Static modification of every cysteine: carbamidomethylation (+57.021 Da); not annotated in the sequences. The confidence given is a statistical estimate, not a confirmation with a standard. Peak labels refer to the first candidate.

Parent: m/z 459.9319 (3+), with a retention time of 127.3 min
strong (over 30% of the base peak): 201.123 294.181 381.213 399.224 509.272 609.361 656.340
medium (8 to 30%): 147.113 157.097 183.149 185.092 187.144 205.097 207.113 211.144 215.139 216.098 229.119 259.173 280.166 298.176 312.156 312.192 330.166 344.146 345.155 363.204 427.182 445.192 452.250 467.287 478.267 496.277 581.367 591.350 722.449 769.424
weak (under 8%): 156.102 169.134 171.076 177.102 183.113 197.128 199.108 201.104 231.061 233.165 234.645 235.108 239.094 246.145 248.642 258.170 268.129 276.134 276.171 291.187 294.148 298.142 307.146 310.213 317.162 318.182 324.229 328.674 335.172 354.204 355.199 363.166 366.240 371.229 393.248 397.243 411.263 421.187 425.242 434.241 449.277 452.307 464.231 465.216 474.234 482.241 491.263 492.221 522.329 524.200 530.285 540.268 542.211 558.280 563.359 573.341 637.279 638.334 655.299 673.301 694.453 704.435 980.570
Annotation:
m/z 147.113: y1 +K
m/z 294.181: y2 +F
m/z 381.213: y3 +S
m/z 452.250: y4 +A
m/z 509.272: y5 +G
m/z 656.340: y6 +F
m/z 328.674: y6²⁺
m/z 769.424: y7 +I
m/z 185.092: b2 +SP
m/z 298.176: b3 +L
m/z 399.224: b4 +T
m/z 496.277: b5 +P
m/z 609.361: b6 +I
m/z 722.449: b7 +I
m/z 276.171: y2-H2O
m/z 363.204: y3-H2O
m/z 434.241: y4-H2O
m/z 491.263: y5-H2O
m/z 638.334: y6-H2O
m/z 280.166: b3-H2O
m/z 478.267: b5-H2O
m/z 591.350: b6-H2O
m/z 704.435: b7-H2O
m/z 157.097: a2
m/z 371.229: a4
m/z 581.367: a6
m/z 694.453: a7
m/z 177.102: internal FG-CO
m/z 183.149: internal PL-CO
m/z 187.144: internal LT-CO
m/z 197.128: internal LT-H2O
m/z 199.108: internal TP
m/z 205.097: internal FG
m/z 207.113: internal SF-CO
m/z 211.144: internal PL
m/z 215.139: internal LT
m/z 216.098: internal GAS
m/z 235.108: internal SF
m/z 276.134: internal FGA
m/z 312.192: internal PLT
m/z 318.182: internal IFG
m/z 324.229: internal PII
m/z 363.166: internal FGAS
m/z 522.329: internal PLTPI
Proposed sequence: SPLTPIIFGASFK
How sure: 0.99
Molecular formula: C67H104N14O17 | Precursor error: +2.5 ppm | Matched intensity: 67% | Protein match: Outer membrane protein beta-barrel domain-containing protein (B9G79_16855, A0A1Z3NCF5) | Species: Bdellovibrio bacteriovorus | Precursor neutral mass: 1376.774 Da

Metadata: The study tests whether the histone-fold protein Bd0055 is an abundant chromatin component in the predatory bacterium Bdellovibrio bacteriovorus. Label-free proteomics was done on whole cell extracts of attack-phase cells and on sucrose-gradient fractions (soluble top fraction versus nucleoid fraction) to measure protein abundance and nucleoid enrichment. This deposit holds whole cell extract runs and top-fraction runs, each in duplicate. Conditions of this sample: organism: Bdellovibrio bacteriovorus; material: cells; extract: whole cell extract; method: Q Exactive, HCD, 120 min gradient. Proteins were subjected to digestion with trypsin. Fragmented by HCD.